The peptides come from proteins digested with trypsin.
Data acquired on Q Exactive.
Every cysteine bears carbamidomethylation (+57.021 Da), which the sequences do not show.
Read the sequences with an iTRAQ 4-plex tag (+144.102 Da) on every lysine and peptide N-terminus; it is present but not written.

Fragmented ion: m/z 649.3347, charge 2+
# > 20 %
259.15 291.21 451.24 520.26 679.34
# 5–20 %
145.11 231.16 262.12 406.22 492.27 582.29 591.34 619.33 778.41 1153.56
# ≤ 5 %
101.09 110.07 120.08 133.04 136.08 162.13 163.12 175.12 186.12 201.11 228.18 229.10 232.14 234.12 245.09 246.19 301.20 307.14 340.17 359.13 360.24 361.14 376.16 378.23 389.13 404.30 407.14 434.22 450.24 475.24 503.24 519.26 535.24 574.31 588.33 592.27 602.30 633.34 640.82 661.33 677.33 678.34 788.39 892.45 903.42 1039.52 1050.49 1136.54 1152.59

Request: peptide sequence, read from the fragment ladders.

Neutral mass 1296.655 Da (precursor m/z 649.3347, 2+).

With water plus a proton (19.018) as the starting point, the y ladder from the C-terminus reads:
y1 291.21: +272.19 = K(+144.10)
y2 451.24: +160.03 = C(+57.02)
y3 582.29: +131.05 = M
y4 679.34: +97.05 = P
y5 778.41: +99.07 = V
y6 892.45: +114.04 = N
y7 1039.52: +147.07 = F
Subtract the last y ion from the whole peptide (MH+): 258.14 = N with the terminal +144.10

b series, read from the N-terminus, starting from a proton (1.007):
b1 259.15: +258.14 = N with the terminal +144.10
b2 406.22: +147.07 = F
b3 520.26: +114.04 = N
b4 619.33: +99.07 = V

The match is NFNVPMCK (calculated mass 1296.656 Da).

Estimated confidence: 0.99
Marked peaks:
120.08,immonium F
133.04,immonium C(cam)
145.11,intact tag
201.11,internal PM-CO
229.10,internal PM
231.16,a1
234.12,internal FN-CO
259.15,b1
262.12,internal FN
291.21,y1
340.17,y4²⁺
378.23,a2
389.13,internal PMC
406.22,b2
434.22,y2-NH3
451.24,y2
492.27,a3
503.24,b3-NH3
520.26,b3
582.29,y3
591.34,a4
602.30,b4-NH3
619.33,b4
640.82,precursor-NH3²⁺
661.33,y4-H2O
679.34,y4
778.41,y5
892.45,y6
1039.52,y7